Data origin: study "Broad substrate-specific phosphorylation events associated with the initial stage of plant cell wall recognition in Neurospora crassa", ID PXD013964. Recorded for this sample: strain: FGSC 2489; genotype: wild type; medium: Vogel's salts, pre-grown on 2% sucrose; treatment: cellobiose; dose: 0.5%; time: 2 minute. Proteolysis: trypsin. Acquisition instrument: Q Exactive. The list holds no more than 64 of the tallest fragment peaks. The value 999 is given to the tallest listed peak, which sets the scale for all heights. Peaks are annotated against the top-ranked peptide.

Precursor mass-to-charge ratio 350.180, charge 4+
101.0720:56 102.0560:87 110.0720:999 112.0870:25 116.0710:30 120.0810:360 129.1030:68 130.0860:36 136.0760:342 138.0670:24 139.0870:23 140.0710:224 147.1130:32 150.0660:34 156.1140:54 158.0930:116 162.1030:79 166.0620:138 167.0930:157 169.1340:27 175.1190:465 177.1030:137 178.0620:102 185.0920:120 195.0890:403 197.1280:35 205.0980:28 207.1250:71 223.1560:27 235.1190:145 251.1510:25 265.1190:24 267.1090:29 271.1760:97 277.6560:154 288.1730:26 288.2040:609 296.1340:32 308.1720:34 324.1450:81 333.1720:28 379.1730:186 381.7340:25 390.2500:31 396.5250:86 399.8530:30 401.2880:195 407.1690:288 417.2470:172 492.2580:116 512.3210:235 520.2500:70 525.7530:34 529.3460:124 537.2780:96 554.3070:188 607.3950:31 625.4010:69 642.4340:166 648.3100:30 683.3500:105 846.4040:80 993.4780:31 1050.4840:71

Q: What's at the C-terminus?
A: The residue is arginine (R).

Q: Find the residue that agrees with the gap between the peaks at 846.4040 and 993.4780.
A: They sit 147.0740 apart, and that matches phenylalanine (F) (residue mass 147.0684).

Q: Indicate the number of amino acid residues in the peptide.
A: Residues: 11.

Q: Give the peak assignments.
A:
ion	m/z
y1 +R	175.1190
y2 +I	288.2040
y3 +E	417.2470
y4 +H	554.3070
y4++	277.6560
y5 +E	683.3500
y6 +Y	846.4040
y7 +F	993.4780
y8 +G	1050.4840
y8++	525.7530
y9+++ +H	396.5250
y1-NH3	158.0930
y2-NH3	271.1760
y4-NH3	537.2780
y5-H2O++	333.1720
int(HG-CO)	167.0930
int(GF-CO)	177.1030
int(HG)	195.0890
int(GF)	205.0980
int(PH-CO)	207.1250
int(PH)	235.1190
int(EH)	267.1090
imm. E	102.0560
imm. H	110.0720
imm. R-NH3	112.0870
imm. F	120.0810
imm. Y	136.0760

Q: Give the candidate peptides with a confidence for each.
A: IPHGFYEHEIR
How sure: firm, 99%

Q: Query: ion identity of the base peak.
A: m/z 110.0720 is assigned as imm. H, that is, the immonium ion of histidine.

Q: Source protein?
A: RRM domain-containing protein (NCU08518, Q7SBX5), residues 199 to 209.

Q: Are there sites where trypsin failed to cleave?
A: No.